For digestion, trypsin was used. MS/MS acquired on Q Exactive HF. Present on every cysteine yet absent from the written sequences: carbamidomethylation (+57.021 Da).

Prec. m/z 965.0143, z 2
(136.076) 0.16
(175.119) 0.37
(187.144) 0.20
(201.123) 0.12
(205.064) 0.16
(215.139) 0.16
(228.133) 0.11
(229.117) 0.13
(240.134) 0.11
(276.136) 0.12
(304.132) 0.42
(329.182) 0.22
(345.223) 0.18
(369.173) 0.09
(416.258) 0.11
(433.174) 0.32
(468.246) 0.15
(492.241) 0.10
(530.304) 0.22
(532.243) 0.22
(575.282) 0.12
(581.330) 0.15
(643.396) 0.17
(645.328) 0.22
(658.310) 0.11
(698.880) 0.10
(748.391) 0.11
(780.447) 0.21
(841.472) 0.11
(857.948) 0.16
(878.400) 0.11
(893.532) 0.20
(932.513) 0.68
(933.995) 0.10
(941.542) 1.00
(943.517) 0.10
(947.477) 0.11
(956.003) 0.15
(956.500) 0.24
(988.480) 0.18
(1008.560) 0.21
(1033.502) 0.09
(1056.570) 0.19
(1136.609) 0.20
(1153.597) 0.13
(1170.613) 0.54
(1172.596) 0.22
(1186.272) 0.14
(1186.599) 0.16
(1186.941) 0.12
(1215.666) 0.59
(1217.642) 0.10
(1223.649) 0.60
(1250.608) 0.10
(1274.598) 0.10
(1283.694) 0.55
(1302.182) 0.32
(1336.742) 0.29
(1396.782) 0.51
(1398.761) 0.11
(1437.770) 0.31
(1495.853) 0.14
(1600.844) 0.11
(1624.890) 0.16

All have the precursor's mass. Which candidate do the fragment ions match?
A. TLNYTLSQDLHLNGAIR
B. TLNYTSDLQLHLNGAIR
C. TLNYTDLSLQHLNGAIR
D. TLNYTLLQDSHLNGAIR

Choice A (TLNYTLSQDLHLNGAIR).

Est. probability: 99%
Peak assignments:
  136.076 Y immonium
  175.119 y1
  187.144 a2
  215.139 b2
  329.182 b3
  416.258 y4
  492.241 b4
  530.304 y5
  575.282 b5-18
  780.447 y7
  857.948 y15(2+)
  893.532 y8
  956.003 precursor-18(2+)
  956.500 precursor-17(2+)
  1008.560 y9
  1136.609 y10
  1223.649 y11
  1336.742 y12
  1437.770 y13
  1600.844 y14